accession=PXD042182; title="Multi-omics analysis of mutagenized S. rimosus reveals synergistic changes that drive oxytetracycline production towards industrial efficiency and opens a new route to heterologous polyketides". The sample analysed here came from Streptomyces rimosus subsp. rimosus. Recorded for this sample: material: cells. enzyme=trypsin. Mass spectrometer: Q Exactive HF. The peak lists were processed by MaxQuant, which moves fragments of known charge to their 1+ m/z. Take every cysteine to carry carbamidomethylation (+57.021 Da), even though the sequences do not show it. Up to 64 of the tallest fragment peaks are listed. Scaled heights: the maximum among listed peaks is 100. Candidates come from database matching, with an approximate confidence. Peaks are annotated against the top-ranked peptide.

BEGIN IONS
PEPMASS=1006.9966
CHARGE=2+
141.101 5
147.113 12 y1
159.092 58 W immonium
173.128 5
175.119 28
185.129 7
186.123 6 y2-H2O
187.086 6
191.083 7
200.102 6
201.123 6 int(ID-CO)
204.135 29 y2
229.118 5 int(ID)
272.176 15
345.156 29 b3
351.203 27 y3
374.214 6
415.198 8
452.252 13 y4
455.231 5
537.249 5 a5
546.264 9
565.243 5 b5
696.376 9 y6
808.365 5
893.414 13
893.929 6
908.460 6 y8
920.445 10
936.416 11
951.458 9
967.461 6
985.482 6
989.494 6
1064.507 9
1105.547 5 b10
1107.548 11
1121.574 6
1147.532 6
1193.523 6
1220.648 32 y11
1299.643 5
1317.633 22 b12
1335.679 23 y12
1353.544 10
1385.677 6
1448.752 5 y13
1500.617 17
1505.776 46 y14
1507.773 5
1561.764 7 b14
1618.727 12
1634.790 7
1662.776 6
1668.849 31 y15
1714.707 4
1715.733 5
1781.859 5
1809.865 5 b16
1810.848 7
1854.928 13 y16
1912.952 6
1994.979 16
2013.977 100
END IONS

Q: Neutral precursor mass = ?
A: It is 2011.979 Da, since (m/z − 1.00728) × 2 gives that value.

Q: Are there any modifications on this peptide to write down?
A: Nope.

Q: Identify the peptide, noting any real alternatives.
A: TGWYGIDGVRPDLMTFGK (confidence 99%)

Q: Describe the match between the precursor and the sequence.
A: m/z (calc) = 1006.9986; error = -2.0 ppm.

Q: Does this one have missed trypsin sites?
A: No missed sites.